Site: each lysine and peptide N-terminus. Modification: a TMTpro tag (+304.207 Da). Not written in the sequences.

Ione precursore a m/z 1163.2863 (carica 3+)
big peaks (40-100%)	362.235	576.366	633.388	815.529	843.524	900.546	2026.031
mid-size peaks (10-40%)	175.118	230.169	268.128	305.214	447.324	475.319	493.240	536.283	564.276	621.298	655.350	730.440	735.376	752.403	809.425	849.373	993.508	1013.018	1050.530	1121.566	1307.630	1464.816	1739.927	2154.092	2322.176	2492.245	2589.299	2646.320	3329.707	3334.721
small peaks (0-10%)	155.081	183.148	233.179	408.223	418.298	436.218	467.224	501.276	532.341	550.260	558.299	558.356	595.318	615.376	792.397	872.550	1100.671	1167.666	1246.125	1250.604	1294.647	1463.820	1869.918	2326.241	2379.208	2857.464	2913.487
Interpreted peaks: 175.118 (y1 +R); 501.276 (y5); 558.299 (y6 +G); 655.350 (y7 +P); 752.403 (y8 +P); 809.425 (y9 +G); 993.508 (y11 +PS); 1050.530 (y12 +G); 1121.566 (y13 +A); 1250.604 (y14 +E); 1307.630 (y15 +G); 1739.927 (y16 +K); 1013.018 (y19++ +P[Oxidation]GD); 1246.125 (y25++); 1294.647 (y26++ +P); 362.235 (b1 +G); 475.319 (b2 +L); 576.366 (b3 +T); 633.388 (b4 +G); 730.440 (b5 +P); 843.524 (b6 +I); 900.546 (b7 +G); 1167.666 (b10 +PP[Oxidation]G); 1463.820 (b14); 735.376 (y8-NH3); 792.397 (y9-NH3); 558.356 (b3-H2O); 615.376 (b4-H2O); 447.324 (a2); 815.529 (a6); 872.550 (a7); 155.081 (internal GP); 268.128 (internal GPP[Oxidation]); 436.218 (internal PP[Oxidation]GPA); 467.224 (internal P[Oxidation]GPAGA); 493.240 (internal PP[Oxidation]GPAG); 305.214 (whole tag)
Candidates:
* GLTGPIGPP[Oxidation]GPAGAP[Oxidation]GDKGEAGPSGPPGPTGAR (0.70)

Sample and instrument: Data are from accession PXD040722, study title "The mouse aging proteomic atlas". Taxon: Mus musculus. Experimental condition: strain: C57BL/6J; genotype: wild type; mixed in run: ages 6, 15, 24 and 30 months. Digestion enzyme: trypsin. MS/MS acquired on Orbitrap Fusion Lumos.